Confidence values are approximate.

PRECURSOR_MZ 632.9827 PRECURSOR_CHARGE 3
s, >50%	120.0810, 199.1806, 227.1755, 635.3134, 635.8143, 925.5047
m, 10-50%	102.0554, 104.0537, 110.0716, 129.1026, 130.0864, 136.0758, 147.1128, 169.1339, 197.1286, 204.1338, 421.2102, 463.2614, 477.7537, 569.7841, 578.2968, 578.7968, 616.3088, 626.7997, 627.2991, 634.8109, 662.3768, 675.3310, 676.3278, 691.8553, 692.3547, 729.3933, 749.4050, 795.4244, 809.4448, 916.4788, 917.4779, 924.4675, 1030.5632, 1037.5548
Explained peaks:
- 147.1128: y1
- 662.3768: y6
- 809.4448: y7
- 227.1755: b2
- 129.1026: y1-H2O
- 130.0864: y1-NH3
- 675.3310: y12-H2O++
- 199.1806: a2
- 627.2991: precursor-NH3+++
- 102.0554: imm. E
- 104.0537: imm. M
- 120.0810: imm. F
Proposed sequence: LISESSPMNEFETLTAK, probability 90%
Molecular formula: C82H133N19O30S | Share of listed intensity explained: 32% | Cleavages seen: 4 of 16 | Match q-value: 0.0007 | Protein's organism: Mus musculus | Order taken from the database: S3-E10, E12-A16

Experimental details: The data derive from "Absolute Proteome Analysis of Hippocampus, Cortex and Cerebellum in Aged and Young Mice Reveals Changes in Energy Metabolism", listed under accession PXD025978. The origin of the sample is Mus musculus. Sample details: strain: C57BL/10J; extract: SDS lysate, MED FASP LysC and trypsin digest. The sample was digested using trypsin. Instrument: Q Exactive HF; fragmentation: HCD.